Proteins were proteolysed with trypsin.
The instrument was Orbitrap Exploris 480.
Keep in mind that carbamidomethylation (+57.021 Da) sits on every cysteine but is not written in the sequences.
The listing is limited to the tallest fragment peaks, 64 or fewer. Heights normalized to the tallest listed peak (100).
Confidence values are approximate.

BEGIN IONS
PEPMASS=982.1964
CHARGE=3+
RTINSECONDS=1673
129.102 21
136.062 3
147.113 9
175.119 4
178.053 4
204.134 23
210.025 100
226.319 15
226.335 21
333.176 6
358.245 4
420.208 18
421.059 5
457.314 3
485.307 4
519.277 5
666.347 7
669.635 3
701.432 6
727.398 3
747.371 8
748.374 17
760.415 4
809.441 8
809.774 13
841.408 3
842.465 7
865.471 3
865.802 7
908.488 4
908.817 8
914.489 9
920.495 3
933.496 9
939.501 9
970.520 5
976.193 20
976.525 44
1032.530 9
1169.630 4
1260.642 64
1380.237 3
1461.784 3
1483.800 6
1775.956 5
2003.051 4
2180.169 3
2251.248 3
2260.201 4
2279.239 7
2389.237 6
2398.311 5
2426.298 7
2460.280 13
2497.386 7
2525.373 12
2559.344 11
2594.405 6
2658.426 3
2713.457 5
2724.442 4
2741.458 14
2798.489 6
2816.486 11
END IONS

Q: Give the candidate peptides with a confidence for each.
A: KGTVVAEKERPHEGTRPVHAVFVSEGK
Probability correct: 99%

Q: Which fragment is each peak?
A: y1 147.113, y2 204.134, y3 333.176, y4 420.208, y5 519.277, y6 666.347, y11 1169.630, y14 1483.800, y18 2003.051, y20 2260.201, y21 2389.237, y22 2460.280, y23 2559.344, y24 2658.426, y25^2 1380.237, y25^3 920.495, y26 2816.486, y26^3 939.501, b5 485.307, b13 1461.784, b16 1775.956, b20 2180.169, b21 2279.239, b22 2426.298, b23 2525.373, b25 2741.458, b26 2798.489, y1-18 129.102, b24-18 2594.405, b25-17 2724.442, a5 457.314, a21 2251.248, a22 2398.311, a23 2497.386, a25 2713.457, parent-18^3 976.193, parent-17^3 976.525